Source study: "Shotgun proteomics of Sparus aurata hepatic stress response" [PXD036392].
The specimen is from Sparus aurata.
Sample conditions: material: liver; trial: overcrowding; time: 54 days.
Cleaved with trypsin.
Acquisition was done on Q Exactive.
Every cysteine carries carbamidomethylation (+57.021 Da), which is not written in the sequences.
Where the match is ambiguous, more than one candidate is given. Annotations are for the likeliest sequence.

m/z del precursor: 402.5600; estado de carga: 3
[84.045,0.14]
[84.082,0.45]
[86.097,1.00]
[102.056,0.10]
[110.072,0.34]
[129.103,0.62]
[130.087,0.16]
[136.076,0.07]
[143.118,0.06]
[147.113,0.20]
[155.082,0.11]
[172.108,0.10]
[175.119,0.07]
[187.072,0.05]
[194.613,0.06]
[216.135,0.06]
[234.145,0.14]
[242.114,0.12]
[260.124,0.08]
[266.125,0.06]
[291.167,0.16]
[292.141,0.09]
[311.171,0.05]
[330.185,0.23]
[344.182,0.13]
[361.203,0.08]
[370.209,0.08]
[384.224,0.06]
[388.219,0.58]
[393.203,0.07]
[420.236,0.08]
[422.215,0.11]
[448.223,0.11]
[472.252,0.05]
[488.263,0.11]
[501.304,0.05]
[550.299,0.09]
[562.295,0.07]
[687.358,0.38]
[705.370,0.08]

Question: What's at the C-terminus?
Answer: Lysine, written K.

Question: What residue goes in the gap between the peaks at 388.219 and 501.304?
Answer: The gap comes to 113.085. The residue that fits is leucine or isoleucine (L/I), residue mass 113.084.

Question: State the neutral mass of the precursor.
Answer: That works out to 1204.658 Da: (m/z − 1.00728) × 3.

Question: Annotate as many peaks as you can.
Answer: 147.113 = y1, 234.145 = y2, 291.167 = y3, 388.219 = y4, 194.613 = y4(2+), 501.304 = y5, 187.072 = b2, 705.370 = b7, 129.103 = y1-H2O, 130.087 = y1-NH3, 216.135 = y2-H2O, 370.209 = y4-H2O, 311.171 = y6-NH3(2+), 550.299 = b6-H2O, 687.358 = b7-H2O, 344.182 = b7-H2O(2+), 102.056 = a1, 155.082 = int. PG, 242.114 = int. PGS, 292.141 = int. PGH, 420.236 = int. KPGH, 84.045 = imm(E-H2O), 84.082 = imm(K-NH3), 86.097 = imm(L/I), 110.072 = imm(H)

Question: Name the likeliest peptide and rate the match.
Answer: EGVKPGHIPGSK
ID confidence: 99%

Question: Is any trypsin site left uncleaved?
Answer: Missed cleavages: none.